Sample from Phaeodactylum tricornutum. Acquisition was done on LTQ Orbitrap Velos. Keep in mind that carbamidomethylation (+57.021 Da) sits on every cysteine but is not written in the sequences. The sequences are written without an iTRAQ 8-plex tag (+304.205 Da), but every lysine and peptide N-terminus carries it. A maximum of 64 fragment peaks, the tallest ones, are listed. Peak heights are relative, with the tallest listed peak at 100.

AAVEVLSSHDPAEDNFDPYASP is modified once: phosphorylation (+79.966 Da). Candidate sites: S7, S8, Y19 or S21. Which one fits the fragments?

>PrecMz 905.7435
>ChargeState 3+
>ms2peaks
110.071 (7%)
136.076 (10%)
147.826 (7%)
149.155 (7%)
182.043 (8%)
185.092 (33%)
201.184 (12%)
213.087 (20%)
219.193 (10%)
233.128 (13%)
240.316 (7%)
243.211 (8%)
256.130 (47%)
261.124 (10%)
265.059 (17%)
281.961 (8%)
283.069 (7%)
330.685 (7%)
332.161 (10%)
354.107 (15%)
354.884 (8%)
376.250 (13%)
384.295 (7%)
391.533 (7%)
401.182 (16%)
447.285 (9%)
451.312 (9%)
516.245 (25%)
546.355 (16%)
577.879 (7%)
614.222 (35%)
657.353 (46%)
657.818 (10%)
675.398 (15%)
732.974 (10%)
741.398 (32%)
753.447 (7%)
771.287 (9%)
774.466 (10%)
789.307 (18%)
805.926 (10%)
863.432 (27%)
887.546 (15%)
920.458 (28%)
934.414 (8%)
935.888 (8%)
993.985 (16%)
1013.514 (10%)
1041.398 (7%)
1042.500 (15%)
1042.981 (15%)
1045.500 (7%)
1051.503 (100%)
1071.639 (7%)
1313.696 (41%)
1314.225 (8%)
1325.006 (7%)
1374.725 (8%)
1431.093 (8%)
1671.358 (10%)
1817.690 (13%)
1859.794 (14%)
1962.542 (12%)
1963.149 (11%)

The modification resides on S21; written in full, AAVEVLSSHDPAEDNFDPYAS(ph)P. Looking at y2 at 283.069 and y3 at 354.107, the match is with S21, not with Y19. Compatible with b10^2 at 657.353, b17^2 at 1051.503 and b10 at 1313.696: S21. Not compatible: S8. The ions b10^2 at 657.353, b17^2 at 1051.503 and b10 at 1313.696 fit S21 and not S7.

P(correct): 0.99
Ions assigned: 110.071 -> immonium H; 136.076 -> immonium Y; 185.092 -> y2-H3PO4; 213.087 -> int(DP); 233.128 -> int(PY-CO); 256.130 -> y3-H3PO4; 261.124 -> int(PY); 265.059 -> y2-H2O; 283.069 -> y2; 332.161 -> int(PYA); 354.107 -> y3; 376.250 -> b1; 447.285 -> b2; 516.245 -> y5-H3PO4; 546.355 -> b3; 614.222 -> y5; 657.353 -> b10^2; 675.398 -> b4; 741.398 -> b12^2; 774.466 -> b5; 805.926 -> b13^2; 863.432 -> b14^2; 887.546 -> b6; 920.458 -> b15^2; 993.985 -> b16^2; 1042.500 -> b17-H2O^2; 1042.981 -> b17-NH3^2; 1051.503 -> b17^2; 1313.696 -> b10